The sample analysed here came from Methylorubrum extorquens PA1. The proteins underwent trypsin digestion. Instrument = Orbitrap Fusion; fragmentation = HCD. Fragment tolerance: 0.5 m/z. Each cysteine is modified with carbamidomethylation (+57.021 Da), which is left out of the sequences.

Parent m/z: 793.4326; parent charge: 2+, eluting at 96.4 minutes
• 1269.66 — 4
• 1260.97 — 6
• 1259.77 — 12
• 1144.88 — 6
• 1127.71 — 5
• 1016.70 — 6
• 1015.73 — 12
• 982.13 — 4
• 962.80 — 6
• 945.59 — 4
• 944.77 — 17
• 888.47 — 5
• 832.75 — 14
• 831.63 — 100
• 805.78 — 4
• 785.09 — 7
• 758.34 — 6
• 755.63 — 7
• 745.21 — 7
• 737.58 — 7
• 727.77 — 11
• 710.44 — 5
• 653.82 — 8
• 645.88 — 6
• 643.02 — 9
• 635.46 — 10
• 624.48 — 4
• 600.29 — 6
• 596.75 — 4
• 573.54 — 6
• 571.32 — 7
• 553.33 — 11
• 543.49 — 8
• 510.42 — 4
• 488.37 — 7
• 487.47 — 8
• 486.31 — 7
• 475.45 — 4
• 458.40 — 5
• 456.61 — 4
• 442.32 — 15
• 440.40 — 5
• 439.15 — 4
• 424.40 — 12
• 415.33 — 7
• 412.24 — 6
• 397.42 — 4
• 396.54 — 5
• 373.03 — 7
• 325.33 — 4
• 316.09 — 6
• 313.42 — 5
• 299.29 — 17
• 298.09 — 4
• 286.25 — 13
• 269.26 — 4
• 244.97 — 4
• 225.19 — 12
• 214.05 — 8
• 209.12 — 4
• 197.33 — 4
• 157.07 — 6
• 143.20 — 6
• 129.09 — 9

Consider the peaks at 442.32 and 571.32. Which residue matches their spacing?
Gap 129.00: glutamate (E), residue mass 129.04.

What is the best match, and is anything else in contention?
GVGLDEALPVFAEIR (prob. 0.99)

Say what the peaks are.
488.37	y4
635.46	y5
831.63	y7
944.77	y8
1015.73	y9
1144.88	y10
1259.77	y11
442.32	b5
571.32	b6
755.63	b8
1127.71	y10-17
424.40	b5-18
553.33	b6-18
624.48	b7-18
737.58	b8-18
129.09	a2
299.29	a4
543.49	a6
832.75	y7 iso1
945.59	y8 iso1
1016.70	y9 iso1
1260.97	y11 iso1

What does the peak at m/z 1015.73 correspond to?
Identity of m/z 1015.73: y9 - the last 9 residues (ALPVFAEIR), charge 1+.